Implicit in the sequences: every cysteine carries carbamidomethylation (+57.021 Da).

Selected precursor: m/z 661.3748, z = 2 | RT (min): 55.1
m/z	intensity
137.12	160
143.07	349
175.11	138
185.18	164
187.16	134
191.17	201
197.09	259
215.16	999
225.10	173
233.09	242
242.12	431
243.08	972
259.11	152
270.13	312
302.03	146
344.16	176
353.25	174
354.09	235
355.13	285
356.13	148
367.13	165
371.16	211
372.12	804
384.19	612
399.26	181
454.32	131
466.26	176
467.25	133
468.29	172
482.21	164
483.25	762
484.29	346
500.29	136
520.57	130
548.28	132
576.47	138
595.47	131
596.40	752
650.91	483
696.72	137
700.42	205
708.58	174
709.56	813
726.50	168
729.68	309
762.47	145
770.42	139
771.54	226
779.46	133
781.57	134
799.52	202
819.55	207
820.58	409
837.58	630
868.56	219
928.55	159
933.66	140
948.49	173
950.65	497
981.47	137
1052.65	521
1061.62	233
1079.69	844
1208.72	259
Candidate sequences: {"IEELQLIVNDK(+8)": "confident"}
Calculated monoisotopic mass: 1320.7380 Da | Precursor mass error: -2.3 ppm | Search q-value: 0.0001 | Protein's organism: Homo sapiens | Neutral mass: 1320.735 Da
Interpreted peaks:
mz,ion
270.13,y2
384.19,y3
483.25,y4
596.40,y5
709.56,y6
837.58,y7
950.65,y8
1079.69,y9
1208.72,y10
243.08,b2
372.12,b3
726.50,b6
1052.65,b9
137.12,y1-H2O
466.26,y4-NH3
819.55,y7-H2O
1061.62,y9-H2O
225.10,b2-H2O
215.16,a2
344.16,a3

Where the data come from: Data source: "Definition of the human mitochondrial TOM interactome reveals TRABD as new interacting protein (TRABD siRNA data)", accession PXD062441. Sample from Homo sapiens. Sample details: strain: HEK293 Flp-In T-REx; material: whole cell lysate; medium: SILAC DMEM high glucose with 10% dialyzed FBS; time: 72 h after siRNA transfection; silac mix: TRABD siRNA versus non-targeting siRNA. Digestion was done with trypsin. Spectra were acquired by HCD fragmentation; the instrument was Orbitrap Ascend. Low-resolution MS/MS; allow 0.5 m/z on fragment masses.